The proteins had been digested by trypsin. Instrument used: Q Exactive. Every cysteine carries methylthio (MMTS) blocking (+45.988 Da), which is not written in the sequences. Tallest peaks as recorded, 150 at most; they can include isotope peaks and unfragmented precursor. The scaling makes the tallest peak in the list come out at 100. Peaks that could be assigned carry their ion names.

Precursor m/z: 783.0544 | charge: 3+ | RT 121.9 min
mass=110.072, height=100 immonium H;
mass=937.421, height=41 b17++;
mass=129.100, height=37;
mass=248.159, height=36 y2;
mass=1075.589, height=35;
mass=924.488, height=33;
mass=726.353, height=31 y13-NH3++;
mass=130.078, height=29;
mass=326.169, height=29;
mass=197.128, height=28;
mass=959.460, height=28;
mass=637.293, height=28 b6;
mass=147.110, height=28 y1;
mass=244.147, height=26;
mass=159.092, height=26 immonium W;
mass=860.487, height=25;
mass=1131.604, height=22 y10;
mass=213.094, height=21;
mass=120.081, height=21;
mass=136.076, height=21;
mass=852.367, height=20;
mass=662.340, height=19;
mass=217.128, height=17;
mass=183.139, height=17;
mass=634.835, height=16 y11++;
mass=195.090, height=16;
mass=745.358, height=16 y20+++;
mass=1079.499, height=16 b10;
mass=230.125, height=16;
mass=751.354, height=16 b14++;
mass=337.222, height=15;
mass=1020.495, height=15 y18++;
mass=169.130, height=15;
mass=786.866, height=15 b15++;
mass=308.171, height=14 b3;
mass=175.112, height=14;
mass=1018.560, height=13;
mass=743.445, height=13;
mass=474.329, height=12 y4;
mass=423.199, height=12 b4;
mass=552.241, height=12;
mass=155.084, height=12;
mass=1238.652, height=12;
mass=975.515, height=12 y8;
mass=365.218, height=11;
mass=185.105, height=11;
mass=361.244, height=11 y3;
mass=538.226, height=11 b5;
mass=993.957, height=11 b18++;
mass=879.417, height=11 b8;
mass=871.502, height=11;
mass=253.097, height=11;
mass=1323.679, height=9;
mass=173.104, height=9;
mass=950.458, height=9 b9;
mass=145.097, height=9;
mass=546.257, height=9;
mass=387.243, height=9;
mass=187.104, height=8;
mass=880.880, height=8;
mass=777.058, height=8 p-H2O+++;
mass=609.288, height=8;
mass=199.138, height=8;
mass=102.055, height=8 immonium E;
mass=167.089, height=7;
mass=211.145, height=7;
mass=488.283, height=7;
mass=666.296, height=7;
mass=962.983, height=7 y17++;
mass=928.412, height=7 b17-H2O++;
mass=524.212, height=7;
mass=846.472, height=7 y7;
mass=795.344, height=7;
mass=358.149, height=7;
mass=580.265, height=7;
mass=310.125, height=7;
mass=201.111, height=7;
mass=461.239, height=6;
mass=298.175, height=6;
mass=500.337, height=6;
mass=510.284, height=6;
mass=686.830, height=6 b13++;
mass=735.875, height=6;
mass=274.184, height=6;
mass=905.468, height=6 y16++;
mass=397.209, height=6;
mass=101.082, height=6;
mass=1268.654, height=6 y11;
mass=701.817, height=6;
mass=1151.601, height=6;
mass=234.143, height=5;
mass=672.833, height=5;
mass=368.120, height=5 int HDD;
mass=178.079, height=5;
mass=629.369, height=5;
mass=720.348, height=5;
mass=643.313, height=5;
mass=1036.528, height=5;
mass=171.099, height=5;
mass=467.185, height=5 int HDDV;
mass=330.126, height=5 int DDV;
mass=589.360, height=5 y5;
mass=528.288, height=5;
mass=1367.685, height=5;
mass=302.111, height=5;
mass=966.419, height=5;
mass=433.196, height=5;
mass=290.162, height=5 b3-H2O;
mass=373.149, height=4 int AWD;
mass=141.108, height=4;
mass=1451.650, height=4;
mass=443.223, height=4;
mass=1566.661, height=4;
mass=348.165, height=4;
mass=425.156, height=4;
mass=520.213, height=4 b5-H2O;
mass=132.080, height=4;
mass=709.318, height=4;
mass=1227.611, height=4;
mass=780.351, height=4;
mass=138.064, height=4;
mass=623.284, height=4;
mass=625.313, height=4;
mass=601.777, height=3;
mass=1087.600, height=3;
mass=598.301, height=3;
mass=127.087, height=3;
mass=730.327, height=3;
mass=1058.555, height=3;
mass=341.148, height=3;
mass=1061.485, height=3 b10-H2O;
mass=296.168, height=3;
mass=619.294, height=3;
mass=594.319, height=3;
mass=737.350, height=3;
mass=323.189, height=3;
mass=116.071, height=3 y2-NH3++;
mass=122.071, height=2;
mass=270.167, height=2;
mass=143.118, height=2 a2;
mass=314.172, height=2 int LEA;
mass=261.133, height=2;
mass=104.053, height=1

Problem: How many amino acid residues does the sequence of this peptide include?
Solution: Residue count: 21.

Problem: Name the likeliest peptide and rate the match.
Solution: LGHDDVLEAEHGVEAWDLLTK [very strong]